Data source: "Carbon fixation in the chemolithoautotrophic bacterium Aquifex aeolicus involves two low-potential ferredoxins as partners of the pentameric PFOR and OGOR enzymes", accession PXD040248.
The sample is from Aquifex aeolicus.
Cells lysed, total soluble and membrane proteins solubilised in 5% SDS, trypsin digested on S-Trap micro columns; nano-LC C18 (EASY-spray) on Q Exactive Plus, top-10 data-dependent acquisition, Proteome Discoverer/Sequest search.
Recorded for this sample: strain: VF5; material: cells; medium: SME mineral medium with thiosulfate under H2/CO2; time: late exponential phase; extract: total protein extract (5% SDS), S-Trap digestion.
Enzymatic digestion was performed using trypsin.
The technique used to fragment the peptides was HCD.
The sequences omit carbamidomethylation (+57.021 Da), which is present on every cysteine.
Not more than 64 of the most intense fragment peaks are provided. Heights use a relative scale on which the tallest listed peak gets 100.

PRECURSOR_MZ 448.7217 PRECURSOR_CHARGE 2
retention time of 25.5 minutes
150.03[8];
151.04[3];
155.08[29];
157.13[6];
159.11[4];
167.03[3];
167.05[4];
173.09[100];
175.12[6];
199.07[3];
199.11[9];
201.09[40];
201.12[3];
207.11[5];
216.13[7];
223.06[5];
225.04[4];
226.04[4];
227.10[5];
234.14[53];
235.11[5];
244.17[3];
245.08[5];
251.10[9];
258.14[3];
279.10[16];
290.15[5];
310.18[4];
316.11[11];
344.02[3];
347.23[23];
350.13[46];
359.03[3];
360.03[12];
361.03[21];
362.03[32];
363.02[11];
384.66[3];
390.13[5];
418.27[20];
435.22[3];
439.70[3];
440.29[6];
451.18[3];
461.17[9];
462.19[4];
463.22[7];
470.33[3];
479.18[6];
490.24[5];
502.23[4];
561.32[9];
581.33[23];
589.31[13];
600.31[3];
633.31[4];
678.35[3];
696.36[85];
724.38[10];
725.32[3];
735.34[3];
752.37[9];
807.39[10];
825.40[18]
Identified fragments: y2 at 234.14, y3 at 347.23, y4 at 418.27, y5 at 581.33, y6 at 696.36, y7 at 825.40, b2 at 201.09, b3 at 316.11, b4 at 479.18, y2-H2O at 216.13, y4-NH3^2+ at 201.12, y6-H2O at 678.35, y7-H2O at 807.39, b4-H2O at 461.17, a2 at 173.09, a4 at 451.18, int YA-CO at 207.11, int YA at 235.11, int ED at 245.08, int DY-CO at 251.10, int DY at 279.10, int DYA at 350.13, int YAIS at 435.22, int DYAI at 463.22
Top hit: AEDYAISK
Confidence: 0.99
Alternatives: n/a
Modified residues: none
Molecular formula: C39H61N9O15
Theoretical neutral mass: 895.4287 Da
Matched intensity: 65%
Cleavages seen: 6 of 7
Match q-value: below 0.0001
Measured neutral mass: 895.429 Da